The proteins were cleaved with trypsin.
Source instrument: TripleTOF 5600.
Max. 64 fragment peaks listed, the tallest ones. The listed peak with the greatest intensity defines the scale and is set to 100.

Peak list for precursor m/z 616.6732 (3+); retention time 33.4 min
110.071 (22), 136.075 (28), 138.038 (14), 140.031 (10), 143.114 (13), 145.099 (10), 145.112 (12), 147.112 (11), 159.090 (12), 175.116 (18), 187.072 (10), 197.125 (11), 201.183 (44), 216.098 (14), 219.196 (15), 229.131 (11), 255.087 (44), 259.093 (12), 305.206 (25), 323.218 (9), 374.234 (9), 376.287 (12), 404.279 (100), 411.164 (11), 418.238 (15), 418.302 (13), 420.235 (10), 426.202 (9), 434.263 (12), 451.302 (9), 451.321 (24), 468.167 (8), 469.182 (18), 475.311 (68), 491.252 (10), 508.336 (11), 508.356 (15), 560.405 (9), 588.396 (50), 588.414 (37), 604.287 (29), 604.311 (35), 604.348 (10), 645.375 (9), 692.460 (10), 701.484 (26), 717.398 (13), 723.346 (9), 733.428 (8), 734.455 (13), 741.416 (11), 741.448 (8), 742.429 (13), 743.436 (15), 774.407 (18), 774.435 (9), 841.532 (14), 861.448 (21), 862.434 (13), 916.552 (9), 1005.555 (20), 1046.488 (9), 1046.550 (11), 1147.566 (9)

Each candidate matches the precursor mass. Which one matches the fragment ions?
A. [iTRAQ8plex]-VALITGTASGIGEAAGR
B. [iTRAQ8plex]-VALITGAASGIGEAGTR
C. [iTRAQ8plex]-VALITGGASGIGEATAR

C, [iTRAQ8plex]-VALITGGASGIGEATAR.

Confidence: 99%
Peak assignments: 175.116 -> y1, 418.238 -> y4, 604.311 -> y6, 717.398 -> y7, 774.407 -> y8, 861.448 -> y9, 1046.550 -> y12, 1147.566 -> y13, 404.279 -> b1, 475.311 -> b2, 588.396 -> b3, 701.484 -> b4, 916.552 -> b7, 229.131 -> y2-NH3, 841.532 -> b6-H2O, 376.287 -> a1, 560.405 -> a3, 216.098 -> int(TGG), 305.206 -> whole tag